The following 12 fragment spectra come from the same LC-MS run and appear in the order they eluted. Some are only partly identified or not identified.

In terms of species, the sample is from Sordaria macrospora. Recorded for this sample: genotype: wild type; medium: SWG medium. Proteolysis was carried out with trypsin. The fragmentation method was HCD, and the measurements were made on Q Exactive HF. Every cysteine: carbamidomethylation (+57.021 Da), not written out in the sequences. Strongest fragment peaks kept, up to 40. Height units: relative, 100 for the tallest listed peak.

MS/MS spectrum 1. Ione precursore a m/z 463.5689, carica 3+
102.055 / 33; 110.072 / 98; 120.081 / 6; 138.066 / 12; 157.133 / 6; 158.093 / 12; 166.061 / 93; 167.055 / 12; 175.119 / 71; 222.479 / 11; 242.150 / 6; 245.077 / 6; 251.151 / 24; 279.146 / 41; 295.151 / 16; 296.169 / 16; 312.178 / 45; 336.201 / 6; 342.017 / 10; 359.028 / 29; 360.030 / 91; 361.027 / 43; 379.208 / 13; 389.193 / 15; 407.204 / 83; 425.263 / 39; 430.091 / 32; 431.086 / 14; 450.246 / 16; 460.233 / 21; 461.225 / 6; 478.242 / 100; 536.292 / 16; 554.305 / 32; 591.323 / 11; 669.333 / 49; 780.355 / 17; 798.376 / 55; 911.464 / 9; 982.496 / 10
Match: unknown

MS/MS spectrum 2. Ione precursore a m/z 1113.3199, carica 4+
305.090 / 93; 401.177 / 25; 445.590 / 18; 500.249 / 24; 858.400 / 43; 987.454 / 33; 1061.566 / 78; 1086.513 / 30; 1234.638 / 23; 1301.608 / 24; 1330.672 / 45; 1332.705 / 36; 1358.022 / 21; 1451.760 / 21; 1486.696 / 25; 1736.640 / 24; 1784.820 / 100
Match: none found

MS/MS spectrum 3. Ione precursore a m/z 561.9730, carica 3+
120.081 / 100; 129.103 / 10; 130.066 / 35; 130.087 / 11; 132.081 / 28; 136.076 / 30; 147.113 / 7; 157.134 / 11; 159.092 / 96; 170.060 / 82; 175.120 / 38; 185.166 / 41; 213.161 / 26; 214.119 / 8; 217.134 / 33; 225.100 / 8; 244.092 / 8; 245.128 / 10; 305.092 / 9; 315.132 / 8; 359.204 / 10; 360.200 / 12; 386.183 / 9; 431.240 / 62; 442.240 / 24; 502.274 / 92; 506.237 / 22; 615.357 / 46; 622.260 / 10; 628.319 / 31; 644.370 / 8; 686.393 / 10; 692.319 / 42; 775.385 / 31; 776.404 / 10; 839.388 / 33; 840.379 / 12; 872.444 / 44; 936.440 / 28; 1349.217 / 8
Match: LVALNEAADTALAAANR [probable, 90%]
Calculated monoisotopic mass: 1682.8951 Da | Organism: Sordaria macrospora
Fragment matches:
- 175.12: y1
- 185.17: a2
- 213.16: b2
- 214.12: internal AAA
- 315.13: internal NEA
- 360.20: y3
- 431.24: y4
- 502.27: y5
- 615.36: y6
- 686.39: y7

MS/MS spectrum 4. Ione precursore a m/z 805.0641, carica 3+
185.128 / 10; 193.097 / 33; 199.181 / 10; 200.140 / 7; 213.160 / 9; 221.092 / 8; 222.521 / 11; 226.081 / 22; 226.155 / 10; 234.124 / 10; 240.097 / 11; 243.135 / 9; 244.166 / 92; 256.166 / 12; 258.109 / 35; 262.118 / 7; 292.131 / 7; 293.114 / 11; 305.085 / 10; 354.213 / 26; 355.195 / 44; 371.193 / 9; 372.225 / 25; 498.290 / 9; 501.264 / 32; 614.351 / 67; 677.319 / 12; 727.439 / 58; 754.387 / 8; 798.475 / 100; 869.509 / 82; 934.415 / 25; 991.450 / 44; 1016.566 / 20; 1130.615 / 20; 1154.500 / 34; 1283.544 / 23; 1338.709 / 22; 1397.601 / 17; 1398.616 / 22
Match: KAGYQEQEGYENFAALLEQPK [secure, 99%]
Calculated monoisotopic mass: 2412.1598 Da | Organism: Sordaria macrospora
Fragment matches:
- 185.13: internal AL
- 193.10: internal GY-CO
- 200.14: b2
- 221.09: internal GY
- 226.16: y2-H2O
- 234.12: internal NF-CO
- 240.10: internal QE-H2O
- 243.14: internal LE
- 244.17: y2
- 256.17: internal AAL
- 258.11: internal QE
- 262.12: internal NF
- 292.13: internal YQ
- 293.11: internal YE
- 354.21: y3-H2O
- 355.20: y3-NH3
- 371.19: internal LEQ
- 372.23: y3
- 501.26: y4
- 614.35: y5
- 677.32: b6
- 727.44: y6
- 798.48: y7
- 869.51: y8
- 934.42: b8
- 991.45: b9
- 1016.57: y9
- 1130.62: y10
- 1154.50: b10
- 1283.54: b11
- 1397.60: b12
- 1398.62: b12+i

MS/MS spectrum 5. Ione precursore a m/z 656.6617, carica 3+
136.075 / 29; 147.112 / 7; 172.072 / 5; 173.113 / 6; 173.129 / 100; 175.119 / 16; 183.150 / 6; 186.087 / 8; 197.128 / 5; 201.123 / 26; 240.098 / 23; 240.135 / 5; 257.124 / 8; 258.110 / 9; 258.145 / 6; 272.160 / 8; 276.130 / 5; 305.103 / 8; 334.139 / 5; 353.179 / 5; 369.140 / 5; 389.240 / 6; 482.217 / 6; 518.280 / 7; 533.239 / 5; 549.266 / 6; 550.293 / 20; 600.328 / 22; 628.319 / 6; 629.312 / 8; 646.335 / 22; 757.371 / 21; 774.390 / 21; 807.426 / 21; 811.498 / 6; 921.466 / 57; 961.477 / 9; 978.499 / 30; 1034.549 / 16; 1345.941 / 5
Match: SIANYEQQLFQQELEK [secure, 99%]
Calculated monoisotopic mass: 1966.9636 Da | Organism: Sordaria macrospora
Fragment matches:
- 136.08: immonium Y
- 147.11: y1
- 173.13: a2
- 186.09: internal AN
- 201.12: b2
- 240.10: internal EQ-H2O
- 257.12: internal QQ
- 258.11: internal EQ
- 258.15: y2-H2O
- 272.16: b3
- 389.24: y3
- 518.28: y4
- 549.27: b5
- 629.31: y5-NH3
- 646.34: y5
- 757.37: y6-NH3
- 774.39: y6
- 921.47: y7
- 1034.55: y8

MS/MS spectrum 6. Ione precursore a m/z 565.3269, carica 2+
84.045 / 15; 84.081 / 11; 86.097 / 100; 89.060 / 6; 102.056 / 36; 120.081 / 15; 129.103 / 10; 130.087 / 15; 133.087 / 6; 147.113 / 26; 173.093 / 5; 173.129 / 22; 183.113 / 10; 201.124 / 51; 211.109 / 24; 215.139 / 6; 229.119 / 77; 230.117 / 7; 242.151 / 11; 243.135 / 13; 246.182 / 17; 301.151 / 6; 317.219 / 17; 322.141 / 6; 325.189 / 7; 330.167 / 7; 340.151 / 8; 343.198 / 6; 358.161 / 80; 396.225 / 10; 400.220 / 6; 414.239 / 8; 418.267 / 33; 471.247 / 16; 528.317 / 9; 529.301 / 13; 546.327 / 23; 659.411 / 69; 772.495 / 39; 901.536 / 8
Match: unidentified

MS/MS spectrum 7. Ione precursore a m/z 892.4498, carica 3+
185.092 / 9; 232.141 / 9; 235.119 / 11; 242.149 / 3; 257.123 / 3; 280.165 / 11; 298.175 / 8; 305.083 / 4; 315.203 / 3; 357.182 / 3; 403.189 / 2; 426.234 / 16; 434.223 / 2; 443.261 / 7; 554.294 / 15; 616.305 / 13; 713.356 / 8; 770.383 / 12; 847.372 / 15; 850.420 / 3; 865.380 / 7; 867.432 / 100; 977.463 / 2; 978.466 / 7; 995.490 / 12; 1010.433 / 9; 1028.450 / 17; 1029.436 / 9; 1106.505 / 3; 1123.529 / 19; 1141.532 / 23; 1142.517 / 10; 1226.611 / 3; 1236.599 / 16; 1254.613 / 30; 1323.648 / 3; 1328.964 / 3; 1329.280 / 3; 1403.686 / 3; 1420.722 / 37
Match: HPWDDITYLLPSLQQPGPPGTEGR isolated at M+1 [probable, 90%]
Calculated monoisotopic mass: 2673.3187 Da
Fragment matches:
- 185.09: internal PS
- 232.14: y2
- 235.12: b2
- 242.15: internal LQ
- 257.12: internal QQ
- 280.17: internal LPS-H2O
- 298.18: internal LPS
- 357.18: y7^2
- 403.19: b3-H2O
- 426.23: internal PSLQ
- 434.22: y9^2
- 554.29: internal PSLQQ
- 616.31: y6
- 713.36: y7
- 770.38: y8
- 847.37: b7-H2O
- 865.38: b7
- 867.43: y9
- 978.47: y10-NH3
- 995.49: y10
- 1010.43: b8-H2O
- 1028.45: b8
- 1141.53: b9
- 1236.60: b10-H2O
- 1254.61: b10
- 1323.65: y13
- 1403.69: y14-NH3
- 1420.72: y14

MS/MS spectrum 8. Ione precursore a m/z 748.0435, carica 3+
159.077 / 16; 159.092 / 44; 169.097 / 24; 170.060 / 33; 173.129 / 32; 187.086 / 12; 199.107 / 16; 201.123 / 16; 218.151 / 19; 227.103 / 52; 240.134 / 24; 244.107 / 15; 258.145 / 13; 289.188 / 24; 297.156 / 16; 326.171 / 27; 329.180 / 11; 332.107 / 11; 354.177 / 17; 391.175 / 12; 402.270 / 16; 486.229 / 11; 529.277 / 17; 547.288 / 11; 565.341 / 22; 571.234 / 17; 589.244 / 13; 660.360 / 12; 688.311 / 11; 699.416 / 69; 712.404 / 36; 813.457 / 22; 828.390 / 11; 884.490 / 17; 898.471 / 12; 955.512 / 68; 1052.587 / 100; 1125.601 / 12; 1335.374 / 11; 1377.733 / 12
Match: no confident match

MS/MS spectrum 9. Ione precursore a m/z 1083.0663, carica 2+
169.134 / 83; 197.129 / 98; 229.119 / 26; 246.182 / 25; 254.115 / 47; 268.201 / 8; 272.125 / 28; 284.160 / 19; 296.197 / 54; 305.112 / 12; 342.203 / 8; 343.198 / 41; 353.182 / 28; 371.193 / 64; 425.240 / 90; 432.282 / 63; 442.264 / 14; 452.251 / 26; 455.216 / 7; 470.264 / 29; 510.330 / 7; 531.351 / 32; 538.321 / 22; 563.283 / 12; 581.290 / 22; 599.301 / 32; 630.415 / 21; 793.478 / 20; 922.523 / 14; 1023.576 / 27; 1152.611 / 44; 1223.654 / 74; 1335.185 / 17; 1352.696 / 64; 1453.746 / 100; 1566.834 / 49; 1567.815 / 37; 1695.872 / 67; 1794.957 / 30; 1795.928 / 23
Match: SSPVVELTEAETEYVVSVVK [secure, 99%]
Calculated monoisotopic mass: 2164.1151 Da | Organism: Sordaria macrospora
Fragment matches:
- 169.13: internal PV-CO
- 197.13: internal PV
- 229.12: internal VE
- 246.18: y2
- 254.12: b3-H2O
- 272.13: b3
- 284.16: internal SPV
- 296.20: internal PVV
- 342.20: internal VEL
- 343.20: a4
- 353.18: b4-H2O
- 371.19: b4
- 425.24: internal PVVE
- 432.28: y4
- 442.26: a5
- 452.25: b5-H2O
- 470.26: b5
- 531.35: y5
- 538.32: internal PVVEL
- 581.29: b6-H2O
- 599.30: b6
- 630.42: y6
- 793.48: y7
- 922.52: y8
- 1023.58: y9
- 1152.61: y10
- 1223.65: y11
- 1352.70: y12
- 1453.75: y13
- 1566.83: y14
- 1695.87: y15
- 1794.96: y16

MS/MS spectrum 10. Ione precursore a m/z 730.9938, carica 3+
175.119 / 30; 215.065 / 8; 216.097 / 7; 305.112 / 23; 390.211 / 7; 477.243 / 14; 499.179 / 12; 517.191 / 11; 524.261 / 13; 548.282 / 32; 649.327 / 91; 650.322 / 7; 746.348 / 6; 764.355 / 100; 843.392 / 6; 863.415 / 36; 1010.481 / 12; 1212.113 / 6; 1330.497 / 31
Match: unidentified

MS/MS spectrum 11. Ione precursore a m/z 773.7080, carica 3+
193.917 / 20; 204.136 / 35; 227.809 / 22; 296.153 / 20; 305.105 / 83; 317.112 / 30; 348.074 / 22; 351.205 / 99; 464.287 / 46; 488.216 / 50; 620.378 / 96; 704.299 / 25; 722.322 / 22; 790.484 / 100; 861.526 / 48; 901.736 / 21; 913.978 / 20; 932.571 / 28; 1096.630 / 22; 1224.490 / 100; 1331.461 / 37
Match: PGFADSFWSNDYAAGLGVLFGK [probable, 90%]
Calculated monoisotopic mass: 2318.1008 Da | Organism: Sordaria macrospora
Fragment matches:
- 204.14: y2
- 317.11: internal SND
- 351.21: y3
- 464.29: y4
- 488.22: b5
- 620.38: y6
- 704.30: b7-H2O
- 722.32: b7
- 790.48: y8
- 861.53: y9
- 932.57: y10
- 1224.49: b11

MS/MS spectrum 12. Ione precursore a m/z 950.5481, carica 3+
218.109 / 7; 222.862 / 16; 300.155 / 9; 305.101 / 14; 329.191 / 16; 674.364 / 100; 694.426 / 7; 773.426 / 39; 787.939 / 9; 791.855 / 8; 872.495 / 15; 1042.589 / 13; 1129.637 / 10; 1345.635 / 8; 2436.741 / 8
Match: VSLADLIVLGGVAALEQASGLVVPFTPGR [uncertain, 60%]
Fragment matches:
- 300.16: internal LAD
- 329.19: y3
- 674.36: y6
- 773.43: y7
- 872.50: y8
- 1042.59: y10
- 1129.64: y11